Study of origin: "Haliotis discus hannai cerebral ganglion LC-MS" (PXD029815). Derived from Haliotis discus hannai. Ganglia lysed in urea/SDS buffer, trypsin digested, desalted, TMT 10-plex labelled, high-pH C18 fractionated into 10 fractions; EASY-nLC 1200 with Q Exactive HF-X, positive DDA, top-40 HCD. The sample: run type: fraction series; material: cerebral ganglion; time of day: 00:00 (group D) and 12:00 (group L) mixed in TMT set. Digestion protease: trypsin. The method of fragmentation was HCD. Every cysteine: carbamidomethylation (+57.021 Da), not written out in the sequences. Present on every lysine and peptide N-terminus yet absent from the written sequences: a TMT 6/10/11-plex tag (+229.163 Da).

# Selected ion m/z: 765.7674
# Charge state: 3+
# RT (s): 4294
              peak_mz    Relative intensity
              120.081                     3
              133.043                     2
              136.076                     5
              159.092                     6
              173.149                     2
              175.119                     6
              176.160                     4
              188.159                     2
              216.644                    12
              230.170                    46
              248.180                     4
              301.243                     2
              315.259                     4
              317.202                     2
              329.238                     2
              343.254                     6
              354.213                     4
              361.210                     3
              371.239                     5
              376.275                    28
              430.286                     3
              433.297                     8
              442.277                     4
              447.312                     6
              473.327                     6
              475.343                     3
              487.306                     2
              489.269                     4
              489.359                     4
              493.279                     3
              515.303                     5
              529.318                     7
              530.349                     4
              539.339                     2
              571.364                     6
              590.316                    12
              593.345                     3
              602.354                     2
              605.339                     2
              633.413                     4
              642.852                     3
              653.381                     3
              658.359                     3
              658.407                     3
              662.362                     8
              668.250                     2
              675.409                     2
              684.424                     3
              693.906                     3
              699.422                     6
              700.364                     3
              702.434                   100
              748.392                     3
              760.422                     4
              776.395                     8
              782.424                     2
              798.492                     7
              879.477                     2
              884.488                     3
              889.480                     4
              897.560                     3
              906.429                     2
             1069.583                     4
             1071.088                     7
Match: LADELKQEQENYK
Reliability: 90%
Modifications: only the fixed ones; Formula: C93[13C]12H170N21[15N]3O32; Theoretical neutral mass: 2294.2727 Da; Explained intensity: 25%; Order taken from the database: A2-D3, L5-Q9
Interpreted peaks:
230.170 whole tag
376.275 y1
529.318 b3
343.254 b1
136.076 imm(Y)
315.259 a1
653.381 y3
658.359 b4
539.339 y2
782.424 y4